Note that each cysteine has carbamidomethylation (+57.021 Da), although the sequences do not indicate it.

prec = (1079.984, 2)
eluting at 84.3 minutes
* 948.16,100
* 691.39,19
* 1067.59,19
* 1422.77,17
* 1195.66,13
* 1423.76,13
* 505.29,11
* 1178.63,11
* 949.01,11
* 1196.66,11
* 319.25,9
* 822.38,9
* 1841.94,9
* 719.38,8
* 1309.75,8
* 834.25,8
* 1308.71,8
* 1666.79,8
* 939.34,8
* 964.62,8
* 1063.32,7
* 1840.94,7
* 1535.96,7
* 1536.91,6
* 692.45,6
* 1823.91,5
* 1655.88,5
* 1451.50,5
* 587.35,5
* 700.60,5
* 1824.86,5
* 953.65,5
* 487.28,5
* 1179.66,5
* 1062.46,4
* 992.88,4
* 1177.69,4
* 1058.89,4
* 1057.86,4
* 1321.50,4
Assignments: y15^2 at 948.16; y5 at 691.39; y8 at 1067.59; y11 at 1422.77; y9 at 1195.66; y11 M+1 at 1423.76; y4 at 505.29; y9-NH3 at 1178.63; y9 M+1 at 1196.66; y3 at 319.25; y6 at 822.38; b14 M+1 at 1841.94; b6-H2O at 719.38; a11 at 1309.75; y13^2 at 834.25; y10 at 1308.71; y13 at 1666.79; b8 at 964.62; b14 at 1840.94; y12 at 1535.96; y12 M+1 at 1536.91; y5 M+1 at 692.45; b14-NH3 at 1823.91; b14-NH3 M+1 at 1824.86; y7 at 953.65; y4-H2O at 487.28; y9-NH3 M+1 at 1179.66; y9-H2O at 1177.69
Proposed peptides:
#1 YTPMMLNIQNMMWWN(deam)GK (highly likely, 95%)
Mods: deamidation on N15 | Theoretical neutral mass: 2157.9508 Da | Explained intensity: 84% | Bonds covered: 12 of 16 | From protein: Uncharacterized protein (Tb11.01.3500, Q383B7) | Position in protein: 26-42 | Protein's organism: Trypanosoma brucei | Order not shown by the fragments: Y1-T2, P3-M4, N15-K17

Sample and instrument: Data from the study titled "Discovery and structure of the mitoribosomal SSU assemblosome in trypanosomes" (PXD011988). Sample from Trypanosoma brucei brucei TREU927. The digestion used trypsin. The instrument was LTQ Orbitrap Elite. The fragment scans are low resolution (about ±0.5 m/z).